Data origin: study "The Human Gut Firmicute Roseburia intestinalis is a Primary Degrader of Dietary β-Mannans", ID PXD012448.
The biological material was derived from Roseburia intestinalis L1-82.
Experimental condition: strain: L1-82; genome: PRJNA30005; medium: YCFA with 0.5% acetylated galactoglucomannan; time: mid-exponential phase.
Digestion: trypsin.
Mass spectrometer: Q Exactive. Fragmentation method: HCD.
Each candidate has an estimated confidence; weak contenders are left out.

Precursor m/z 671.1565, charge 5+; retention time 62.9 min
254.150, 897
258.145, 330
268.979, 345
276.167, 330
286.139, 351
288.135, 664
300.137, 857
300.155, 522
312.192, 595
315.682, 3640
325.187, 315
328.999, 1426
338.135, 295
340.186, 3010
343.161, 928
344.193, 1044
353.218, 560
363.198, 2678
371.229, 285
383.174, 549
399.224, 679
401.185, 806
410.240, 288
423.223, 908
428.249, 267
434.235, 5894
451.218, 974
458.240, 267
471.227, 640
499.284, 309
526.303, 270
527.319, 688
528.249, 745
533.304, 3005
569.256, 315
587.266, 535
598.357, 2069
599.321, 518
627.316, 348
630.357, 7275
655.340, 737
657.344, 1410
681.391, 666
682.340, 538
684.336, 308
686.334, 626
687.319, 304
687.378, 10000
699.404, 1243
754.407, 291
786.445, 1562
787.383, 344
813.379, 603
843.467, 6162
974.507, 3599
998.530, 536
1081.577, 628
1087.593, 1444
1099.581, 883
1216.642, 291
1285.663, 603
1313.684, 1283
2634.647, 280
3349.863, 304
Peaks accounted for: 276.167 y2, 363.198 y3, 434.235 y4, 533.304 y5, 630.357 y6, 315.682 y6^2, 687.378 y7, 344.193 y7^2, 786.445 y8, 843.467 y9, 974.507 y10, 1087.593 y11, 1216.642 y12, 1313.684 y13, 657.344 y13^2, 499.284 b5, 598.357 b6, 699.404 b7, 998.530 b10, 1099.581 b11, 1285.663 b12, 681.391 b7-H2O, 1081.577 b11-H2O, 254.150 internal VGP, 258.145 internal KE, 286.139 internal GVE, 288.135 internal TW, 300.137 internal PMA, 300.155 internal ELG, 325.187 internal GPVA, 340.186 internal PEI, 343.161 internal GGVE, 353.218 internal VGPV, 371.229 internal KEL, 399.224 internal ELGV, 401.185 internal TPMA, 428.249 internal KELG, 458.240 internal ATWV, 471.227 internal PEIM, 528.249 internal PEIMG, 587.266 internal PMATW, 627.316 internal PEIMGV, 686.334 internal PMATWV
Suggested sequence: AKELGVTPMATWVAGALGGVEPEIMGVGPVASTR
Est. probability: 0.99
Elemental formula: C148H243N39O45S2; Precursor mass error: +2.8 ppm; Backbone bonds with an ion: 18 of 33; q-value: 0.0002; Observed mass: 3350.746 Da; Residues whose order the peaks leave open: A1-G5, P8-A10, V13-E21, T33-R34